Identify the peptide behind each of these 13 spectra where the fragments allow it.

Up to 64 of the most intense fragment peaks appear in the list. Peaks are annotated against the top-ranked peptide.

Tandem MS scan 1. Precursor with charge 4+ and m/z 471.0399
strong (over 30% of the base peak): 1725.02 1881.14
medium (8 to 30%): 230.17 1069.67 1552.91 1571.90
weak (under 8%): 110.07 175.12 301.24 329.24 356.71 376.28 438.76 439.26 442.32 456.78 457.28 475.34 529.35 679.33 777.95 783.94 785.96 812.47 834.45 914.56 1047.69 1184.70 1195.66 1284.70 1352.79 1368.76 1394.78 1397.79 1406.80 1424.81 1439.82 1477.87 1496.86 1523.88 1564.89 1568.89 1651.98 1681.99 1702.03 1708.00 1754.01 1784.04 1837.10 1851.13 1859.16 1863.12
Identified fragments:
mz,ion
230.17,intact tag
301.24,a1+
329.24,b1+
376.28,y1+
442.32,b2+
475.34,y2+
529.35,b3+
834.45,b6+
1047.69,y5+
1184.70,y6+
1352.79,y8+
1406.80,b9+
1439.82,y9+
1552.91,y10+
1881.14,precursor+
Best match: [TMT6plex]-VLSPADK[TMT6plex]TNVK[TMT6plex] with a sodium ion in place of a proton (+21.982 Da); the site is not settled
Probability: 40%
Other possibilities: none close
Observed mass: 1880.130 Da

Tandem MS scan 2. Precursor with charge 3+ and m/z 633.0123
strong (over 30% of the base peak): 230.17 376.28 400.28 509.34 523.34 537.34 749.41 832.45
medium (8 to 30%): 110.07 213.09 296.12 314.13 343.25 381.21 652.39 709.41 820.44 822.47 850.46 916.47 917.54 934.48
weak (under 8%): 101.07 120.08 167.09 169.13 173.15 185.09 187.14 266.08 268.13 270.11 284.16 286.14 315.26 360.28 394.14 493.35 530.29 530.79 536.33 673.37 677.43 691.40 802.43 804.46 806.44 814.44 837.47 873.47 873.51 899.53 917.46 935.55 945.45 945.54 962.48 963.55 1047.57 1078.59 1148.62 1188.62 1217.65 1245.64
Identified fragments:
mz,ion
101.07,imm(Q)
110.07,imm(H)
120.08,imm(F)
185.09,internal PD-CO
213.09,internal PD
230.17,intact tag
296.12,internal PDT-H2O
314.13,internal PDT
315.26,a1+
343.25,b1+
376.28,y1+
400.28,b2+
509.34,a3+
523.34,y2+
530.79,b8++
537.34,b3+
652.39,y3+
691.40,y4-H2O+
709.41,y4+
749.41,b5+
820.44,y5-NH3+
822.47,a6+
832.45,b6-H2O+
837.47,y5+
850.46,b6+
916.47,y6-H2O+
917.46,y6-NH3+
934.48,y6+
935.55,a7+
945.54,b7-H2O+
963.55,b7+
1047.57,y7+
1148.62,y8+
1188.62,b9+
1217.65,a10+
1245.64,b10+
Best match: [TMT6plex]-LGHPDTLN[Ammonia-loss]QGEFK[TMT6plex]
Probability: 75%
Other possibilities: none close
Observed mass: 1896.015 Da

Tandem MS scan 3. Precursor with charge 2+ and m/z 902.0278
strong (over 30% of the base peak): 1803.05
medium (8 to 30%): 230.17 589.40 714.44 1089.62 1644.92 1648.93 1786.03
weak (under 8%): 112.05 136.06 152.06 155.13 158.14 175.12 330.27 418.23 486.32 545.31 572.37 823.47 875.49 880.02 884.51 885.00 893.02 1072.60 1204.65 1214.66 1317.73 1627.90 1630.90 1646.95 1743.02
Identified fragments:
mz,ion
175.12,y1+
230.17,intact tag
330.27,a1+
486.32,b2+
545.31,y8++
572.37,y3-NH3+
589.40,y3+
714.44,b4+
875.49,y6+
893.02,precursor-H2O++
1072.60,y8-NH3+
1089.62,y8+
1204.65,y9+
1214.66,b9+
1317.73,y10+
1803.05,precursor+
Best match: [TMT6plex]-KQLDTLGNDK[TMT6plex]GR
Probability: 60%
Other possibilities: K[TMT6plex]QLDTLGNDK[TMT6plex]GR 35%
Localization is not certain.
Observed mass: 1802.041 Da

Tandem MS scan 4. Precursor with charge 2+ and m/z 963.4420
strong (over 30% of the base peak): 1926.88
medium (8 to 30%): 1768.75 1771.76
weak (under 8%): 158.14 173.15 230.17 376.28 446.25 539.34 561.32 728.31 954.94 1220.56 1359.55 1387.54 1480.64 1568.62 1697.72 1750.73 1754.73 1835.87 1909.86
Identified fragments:
mz,ion
230.17,intact tag
376.28,y1+
446.25,b2+
539.34,y2+
1220.56,y7+
1359.55,a9+
1387.54,b9+
1480.64,y9+
Best match: [TMT6plex]-SEMEC[Carbamidomethyl]QNQEYK[TMT6plex], carrying a sodium ion in place of a proton (+21.982 Da) at an undetermined site
Probability: 40%
Other possibilities: none close
Observed mass: 1924.869 Da

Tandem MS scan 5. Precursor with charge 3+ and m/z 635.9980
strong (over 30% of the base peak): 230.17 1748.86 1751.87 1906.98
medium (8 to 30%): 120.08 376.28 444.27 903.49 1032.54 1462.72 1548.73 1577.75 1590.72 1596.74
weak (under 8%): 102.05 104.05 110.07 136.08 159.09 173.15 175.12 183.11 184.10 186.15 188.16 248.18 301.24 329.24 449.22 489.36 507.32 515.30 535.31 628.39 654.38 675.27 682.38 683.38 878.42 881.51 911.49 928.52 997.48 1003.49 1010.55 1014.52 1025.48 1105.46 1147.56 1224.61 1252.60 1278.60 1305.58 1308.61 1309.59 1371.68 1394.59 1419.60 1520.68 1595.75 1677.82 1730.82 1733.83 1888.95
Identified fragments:
mz,ion
102.05,imm(E)
104.05,imm(M)
120.08,imm(F)
230.17,intact tag
301.24,a1+
329.24,b1+
376.28,y1+
444.27,b2+
507.32,y2+
515.30,b3+
628.39,b4+
654.38,y3+
878.42,b6-H2O+
881.51,y5+
997.48,a7+
1010.55,y6+
1025.48,b7+
1147.56,y7+
1224.61,a9+
1252.60,b9+
1278.60,y8+
1462.72,y10+
1577.75,y11+
Best match: [TMT6plex]-VDALMDEINFMK[TMT6plex] with a sodium ion in place of a proton (+21.982 Da) (unlocalised)
Probability: 90%
Other possibilities: none close
Observed mass: 1904.972 Da

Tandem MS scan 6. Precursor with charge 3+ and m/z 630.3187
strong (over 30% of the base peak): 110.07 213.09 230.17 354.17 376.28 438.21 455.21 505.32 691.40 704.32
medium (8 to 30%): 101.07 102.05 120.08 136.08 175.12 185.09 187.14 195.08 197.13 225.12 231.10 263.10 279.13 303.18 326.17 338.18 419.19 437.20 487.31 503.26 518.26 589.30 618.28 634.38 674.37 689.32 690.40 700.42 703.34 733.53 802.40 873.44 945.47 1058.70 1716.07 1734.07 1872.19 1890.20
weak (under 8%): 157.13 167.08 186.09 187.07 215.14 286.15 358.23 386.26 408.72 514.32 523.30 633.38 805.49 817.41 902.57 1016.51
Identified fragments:
mz,ion
101.07,imm(Q)
102.05,imm(E)
175.12,y1+
230.17,intact tag
286.15,y2-NH3+
303.18,y2+
358.23,b1+
503.26,y4+
518.26,b2+
589.30,b3+
618.28,y5+
689.32,y6+
704.32,b4+
802.40,y7+
817.41,b5+
873.44,y8+
945.47,b6+
1016.51,b7+
Best match: [TMT6plex]-QC[Carbamidomethyl]AN[Deamidated]LQAAIADAEQR
Probability: 75%
Other possibilities: [TMT6plex]-QC[Carbamidomethyl]ANLQ[Deamidated]AAIADAEQR 25%
Localization is not certain.
Observed mass: 1887.934 Da

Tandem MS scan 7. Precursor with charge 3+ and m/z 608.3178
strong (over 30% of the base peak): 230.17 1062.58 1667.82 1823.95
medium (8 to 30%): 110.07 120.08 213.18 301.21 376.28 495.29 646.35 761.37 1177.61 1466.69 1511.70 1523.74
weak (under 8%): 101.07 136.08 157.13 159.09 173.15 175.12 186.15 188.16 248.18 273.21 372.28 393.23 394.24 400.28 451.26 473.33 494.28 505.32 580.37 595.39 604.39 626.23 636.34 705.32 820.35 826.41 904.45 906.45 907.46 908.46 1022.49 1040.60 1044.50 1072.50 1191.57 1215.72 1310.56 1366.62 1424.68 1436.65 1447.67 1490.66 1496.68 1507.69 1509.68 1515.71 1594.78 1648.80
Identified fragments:
mz,ion
120.08,imm(F)
230.17,intact tag
273.21,a1+
301.21,b1+
372.28,a2+
376.28,y1+
400.28,b2+
505.32,y2+
604.39,y3+
646.35,b4+
1040.60,y7+
1044.50,a8+
1072.50,b8+
1177.61,y8+
1447.67,b11+
Best match: [TMT6plex]-AVMDDFAAFVEK[TMT6plex] with a sodium ion in place of a proton (+21.982 Da); the site is not settled
Probability: 90%
Other possibilities: none close
Observed mass: 1821.932 Da

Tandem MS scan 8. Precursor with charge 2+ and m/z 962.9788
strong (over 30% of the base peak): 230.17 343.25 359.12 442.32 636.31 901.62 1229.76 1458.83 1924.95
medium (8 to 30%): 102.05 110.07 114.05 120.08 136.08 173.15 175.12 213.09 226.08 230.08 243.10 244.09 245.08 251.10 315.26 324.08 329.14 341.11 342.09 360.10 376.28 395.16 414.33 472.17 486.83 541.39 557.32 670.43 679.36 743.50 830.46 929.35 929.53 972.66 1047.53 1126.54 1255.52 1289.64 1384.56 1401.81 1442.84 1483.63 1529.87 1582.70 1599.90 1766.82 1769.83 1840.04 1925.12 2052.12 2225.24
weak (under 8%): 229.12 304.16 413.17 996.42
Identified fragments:
mz,ion
102.05,imm(E)
175.12,y1+
230.17,intact tag
315.26,a1+
329.14,internal NN[Deamidated]V
343.25,b1+
414.33,a2+
442.32,b2+
541.39,b3+
636.31,y5+
670.43,b4+
830.46,b5+
929.53,b6+
996.42,y8+
1255.52,y10+
1289.64,b9+
1384.56,y11+
1483.63,y12+
1582.70,y13+
1924.95,precursor+
Best match: [TMT6plex]-LVVEC[Carbamidomethyl]VMNN[Deamidated]VTC[Carbamidomethyl]TR
Probability: 98%
Other possibilities: none close
Elemental formula: C76[13C]4H138N21[15N]O26S3 | Error: +0.6 ppm | Intensity explained: 45% | Bond coverage: 8 of 13 | Observed mass: 1923.943 Da

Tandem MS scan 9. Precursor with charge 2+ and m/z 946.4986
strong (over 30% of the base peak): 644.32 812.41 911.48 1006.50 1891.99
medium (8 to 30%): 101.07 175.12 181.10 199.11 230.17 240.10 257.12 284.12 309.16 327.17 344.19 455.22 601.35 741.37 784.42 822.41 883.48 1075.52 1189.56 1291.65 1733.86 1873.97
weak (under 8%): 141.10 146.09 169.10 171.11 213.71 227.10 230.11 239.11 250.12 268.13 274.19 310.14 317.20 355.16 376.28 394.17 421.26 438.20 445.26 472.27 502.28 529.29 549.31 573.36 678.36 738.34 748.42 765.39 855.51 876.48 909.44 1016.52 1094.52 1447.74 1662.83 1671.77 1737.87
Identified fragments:
mz,ion
101.07,imm(Q)
175.12,y1+
230.17,intact tag
274.19,y2+
317.20,b1+
445.26,b2+
502.28,b3+
573.36,a4+
601.35,b4+
748.42,b5+
855.51,y9+
1094.52,b8+
1291.65,y12+
1447.74,y14+
1891.99,precursor+
Best match: [TMT6plex]-SQGVFQ[Deamidated]C[Carbamidomethyl]GPASVIGVR
Probability: 45%
Other possibilities: none close
Observed mass: 1890.983 Da

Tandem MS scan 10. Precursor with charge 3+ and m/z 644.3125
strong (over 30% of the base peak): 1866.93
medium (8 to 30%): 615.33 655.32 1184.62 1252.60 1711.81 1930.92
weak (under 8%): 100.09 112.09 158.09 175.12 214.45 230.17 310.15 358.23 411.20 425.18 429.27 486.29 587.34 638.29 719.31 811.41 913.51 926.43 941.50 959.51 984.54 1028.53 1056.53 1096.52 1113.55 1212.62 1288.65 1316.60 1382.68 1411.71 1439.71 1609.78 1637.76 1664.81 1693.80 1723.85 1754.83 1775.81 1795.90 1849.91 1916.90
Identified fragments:
mz,ion
112.09,imm(R-NH3)
158.09,y1-NH3+
175.12,y1+
230.17,intact tag
358.23,b2+
429.27,b3+
486.29,b4+
587.34,a5+
615.33,b5+
655.32,y7-CH4SO+
719.31,y7+
811.41,y9-CH4SO+
913.51,a8+
926.43,y10-CH4SO+
941.50,b8+
1028.53,a9+
1056.53,b9+
1096.52,b10-NH3+
1113.55,b10+
1184.62,a11+
1212.62,b11+
1252.60,y13-CH4SO+
1316.60,y13+
1382.68,b13+
1411.71,a14+
1439.71,b14+
1609.78,b16+
1930.92,precursor+
Best match: [TMT6plex]-GAAGEP[Oxidation]GRDGVP[Oxidation]GGP[Oxidation]GM[Oxidation]R
Probability: 70%
Other possibilities: none close
Observed mass: 1929.916 Da

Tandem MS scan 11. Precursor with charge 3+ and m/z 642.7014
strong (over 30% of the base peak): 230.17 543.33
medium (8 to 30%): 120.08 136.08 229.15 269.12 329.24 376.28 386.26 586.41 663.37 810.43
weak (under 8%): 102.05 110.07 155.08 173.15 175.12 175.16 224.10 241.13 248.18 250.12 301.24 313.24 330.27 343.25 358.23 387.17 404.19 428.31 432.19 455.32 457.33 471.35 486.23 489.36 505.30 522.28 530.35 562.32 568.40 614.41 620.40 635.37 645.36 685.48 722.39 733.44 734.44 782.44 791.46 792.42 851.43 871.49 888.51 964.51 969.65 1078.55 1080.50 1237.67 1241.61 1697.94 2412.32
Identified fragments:
mz,ion
120.08,imm(F)
136.08,imm(Y)
229.15,y2+
230.17,intact tag
269.12,internal PGN
358.23,b1+
432.19,internal PGNY
505.30,b2+
562.32,b3+
568.40,y3-H2O+
586.41,y3+
620.40,internal YVK[TMT6plex]
635.37,a4+
645.36,b4-H2O+
663.37,b4+
685.48,y4+
734.44,internal NYVK[TMT6plex]
782.44,a5+
792.42,b5-H2O+
810.43,b5+
888.51,internal PGNYVK[TMT6plex]
964.51,b7+
1078.55,b8+
1241.61,b9+
1697.94,b11+
Best match: [TMT6plex]-QFGTFPGNYVK[TMT6plex]PL
Probability: 99%
Other possibilities: none close
Elemental formula: C87[13C]8H142N18[15N]2O22 | Error: +0.4 ppm | Intensity explained: 46% | Bond coverage: 10 of 12 | Observed mass: 1925.082 Da | Termini: one end was not made by the enzyme

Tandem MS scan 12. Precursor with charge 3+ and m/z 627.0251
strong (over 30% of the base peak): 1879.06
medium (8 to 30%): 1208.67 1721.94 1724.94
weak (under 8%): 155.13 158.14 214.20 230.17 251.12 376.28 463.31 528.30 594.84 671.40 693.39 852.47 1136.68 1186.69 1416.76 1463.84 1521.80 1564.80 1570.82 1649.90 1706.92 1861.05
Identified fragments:
mz,ion
230.17,intact tag
376.28,y1+
463.31,y2+
671.40,y4+
1208.67,b7+
1416.76,b9+
1463.84,y9+
1879.06,precursor+
Best match: [TMT6plex]-GENALK[TMT6plex]DAHSK[TMT6plex] with a sodium ion in place of a proton (+21.982 Da) (unlocalised)
Probability: 40%
Other possibilities: none close
Observed mass: 1878.053 Da

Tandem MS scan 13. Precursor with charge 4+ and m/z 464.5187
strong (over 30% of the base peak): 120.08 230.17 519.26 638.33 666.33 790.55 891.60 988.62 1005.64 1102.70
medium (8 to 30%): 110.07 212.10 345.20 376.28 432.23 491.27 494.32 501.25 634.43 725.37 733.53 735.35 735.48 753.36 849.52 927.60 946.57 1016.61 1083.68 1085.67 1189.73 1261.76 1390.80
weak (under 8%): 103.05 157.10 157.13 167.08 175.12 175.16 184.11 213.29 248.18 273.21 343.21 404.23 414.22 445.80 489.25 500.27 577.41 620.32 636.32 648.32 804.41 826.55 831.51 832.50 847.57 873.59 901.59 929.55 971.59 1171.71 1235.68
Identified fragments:
mz,ion
120.08,imm(F)
184.11,internal PN-CO
212.10,internal PN
230.17,intact tag
345.20,b1+
376.28,y1+
404.23,a2+
414.22,b2-H2O+
432.23,b2+
491.27,a3+
494.32,y5-H2O++
501.25,b3-H2O+
519.26,b3+
638.33,a4+
648.32,b4-H2O+
666.33,b4+
725.37,a5+
733.53,y2+
735.35,b5-H2O+
753.36,b5+
790.55,y3+
873.59,y4-H2O+
891.60,y4+
988.62,y5-NH3+
1005.64,y5+
1085.67,y6-NH3+
1102.70,y6+
1171.71,y7-H2O+
1189.73,y7+
Best match: [TMT6plex]-DSSFSPNTGK[TMT6plex]K[TMT6plex]
Probability: 99%
Other possibilities: none close
Elemental formula: C73[13C]12H138N17[15N]3O25 | Error: +0.1 ppm | Intensity explained: 79% | Bond coverage: 10 of 10 | Observed mass: 1854.046 Da | Termini: one end was not made by the enzyme

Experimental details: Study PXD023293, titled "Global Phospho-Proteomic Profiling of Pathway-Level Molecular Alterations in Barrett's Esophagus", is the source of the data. Sample origin: Homo sapiens. The enzyme used for digestion was trypsin. Source instrument: Q Exactive HF-X. Peaks come from MaxQuant's processed lists, in which most multiply charged fragments are given as 1+.